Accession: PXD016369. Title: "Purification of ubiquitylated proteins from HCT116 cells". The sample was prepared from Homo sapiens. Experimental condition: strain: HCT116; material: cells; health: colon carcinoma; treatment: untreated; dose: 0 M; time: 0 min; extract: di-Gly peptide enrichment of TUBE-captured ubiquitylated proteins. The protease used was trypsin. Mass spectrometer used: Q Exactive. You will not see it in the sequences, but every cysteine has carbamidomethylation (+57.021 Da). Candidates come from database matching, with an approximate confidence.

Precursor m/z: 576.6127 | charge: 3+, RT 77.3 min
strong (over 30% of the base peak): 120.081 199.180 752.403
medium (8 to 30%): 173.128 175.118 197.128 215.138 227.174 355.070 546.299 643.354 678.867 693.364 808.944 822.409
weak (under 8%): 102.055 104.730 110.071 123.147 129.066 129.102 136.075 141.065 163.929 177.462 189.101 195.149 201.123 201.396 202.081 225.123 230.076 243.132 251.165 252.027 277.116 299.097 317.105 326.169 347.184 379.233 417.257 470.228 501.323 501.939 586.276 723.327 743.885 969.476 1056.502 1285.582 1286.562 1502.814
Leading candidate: ELTVDNSFEFEK[GG]R
Estimated probability: 0.99
Modified residues: a diglycine remnant of ubiquitin on K12
Formula: C75H114N20O27
Cleavages seen: 9 of 12
Fragment assignments: a1 (102.055) | F immonium (120.081) | y1 (175.118) | a2 (215.138) | b2-H2O (225.123) | b2 (243.132) | internal DNS-H2O (299.097) | internal DNS (317.105) | b3-H2O (326.169) | y4++ (347.184) | y2 (417.257) | y3 (546.299) | y4 (693.364) | y5 (822.409) | y6 (969.476) | y7 (1056.502) | y9 (1285.582)